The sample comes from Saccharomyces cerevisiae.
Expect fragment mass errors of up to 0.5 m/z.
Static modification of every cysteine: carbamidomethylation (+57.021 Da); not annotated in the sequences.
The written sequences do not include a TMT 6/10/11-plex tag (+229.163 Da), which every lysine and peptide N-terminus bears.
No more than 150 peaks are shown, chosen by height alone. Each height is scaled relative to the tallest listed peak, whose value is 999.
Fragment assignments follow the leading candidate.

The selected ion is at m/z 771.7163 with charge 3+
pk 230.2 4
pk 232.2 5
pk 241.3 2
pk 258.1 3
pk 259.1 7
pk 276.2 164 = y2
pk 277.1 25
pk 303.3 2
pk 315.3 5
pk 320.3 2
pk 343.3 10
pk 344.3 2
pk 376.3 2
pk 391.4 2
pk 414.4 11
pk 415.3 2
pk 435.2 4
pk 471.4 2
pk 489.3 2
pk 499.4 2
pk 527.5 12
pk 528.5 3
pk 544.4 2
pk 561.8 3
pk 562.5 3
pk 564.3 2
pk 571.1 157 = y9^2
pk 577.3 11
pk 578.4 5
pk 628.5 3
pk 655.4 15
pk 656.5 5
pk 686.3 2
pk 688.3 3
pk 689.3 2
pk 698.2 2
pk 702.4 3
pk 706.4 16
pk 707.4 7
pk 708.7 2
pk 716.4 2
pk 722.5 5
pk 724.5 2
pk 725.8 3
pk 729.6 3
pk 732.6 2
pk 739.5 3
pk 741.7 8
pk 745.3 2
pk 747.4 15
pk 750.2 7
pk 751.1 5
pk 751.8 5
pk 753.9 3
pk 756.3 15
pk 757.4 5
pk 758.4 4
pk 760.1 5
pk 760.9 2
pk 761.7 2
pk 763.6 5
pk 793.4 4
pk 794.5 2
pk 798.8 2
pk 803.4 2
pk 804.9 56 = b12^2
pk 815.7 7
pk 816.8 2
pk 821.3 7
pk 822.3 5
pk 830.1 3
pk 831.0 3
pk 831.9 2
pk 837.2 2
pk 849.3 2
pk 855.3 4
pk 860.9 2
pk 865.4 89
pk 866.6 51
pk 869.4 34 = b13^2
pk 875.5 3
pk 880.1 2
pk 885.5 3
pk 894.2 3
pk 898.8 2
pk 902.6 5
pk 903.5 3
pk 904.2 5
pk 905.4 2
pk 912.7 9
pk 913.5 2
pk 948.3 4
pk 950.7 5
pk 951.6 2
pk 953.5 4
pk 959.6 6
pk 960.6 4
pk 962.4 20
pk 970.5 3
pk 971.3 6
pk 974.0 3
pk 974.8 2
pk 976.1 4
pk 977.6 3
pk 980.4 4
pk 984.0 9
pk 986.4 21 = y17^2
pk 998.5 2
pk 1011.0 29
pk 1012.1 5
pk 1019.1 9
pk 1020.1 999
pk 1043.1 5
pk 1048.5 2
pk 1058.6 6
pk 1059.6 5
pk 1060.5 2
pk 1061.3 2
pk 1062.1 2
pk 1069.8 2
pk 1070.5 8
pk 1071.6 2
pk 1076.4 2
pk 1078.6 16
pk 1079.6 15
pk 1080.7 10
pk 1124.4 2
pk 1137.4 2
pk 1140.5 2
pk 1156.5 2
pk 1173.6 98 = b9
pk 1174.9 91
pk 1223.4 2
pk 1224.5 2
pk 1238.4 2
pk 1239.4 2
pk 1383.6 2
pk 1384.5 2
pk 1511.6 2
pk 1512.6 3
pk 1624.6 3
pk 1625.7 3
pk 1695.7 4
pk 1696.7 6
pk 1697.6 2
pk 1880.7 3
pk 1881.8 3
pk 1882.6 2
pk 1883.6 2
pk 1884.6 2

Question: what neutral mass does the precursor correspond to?
2312.127 Da, obtained as 3 × (m/z − 1.00728).

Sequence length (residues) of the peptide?
18 amino acid residues.

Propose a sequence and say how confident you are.
LALQCSGVDYRDESVDTR (prob. 0.99)

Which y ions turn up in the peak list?
y2, y9 and y17.

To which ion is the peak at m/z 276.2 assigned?
m/z 276.2 is due to y2, that is, the last 2 residues (TR), charge 1+.

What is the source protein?
Homeostatic regulator of DAG (CRM2, Q12275), residues 954 to 971.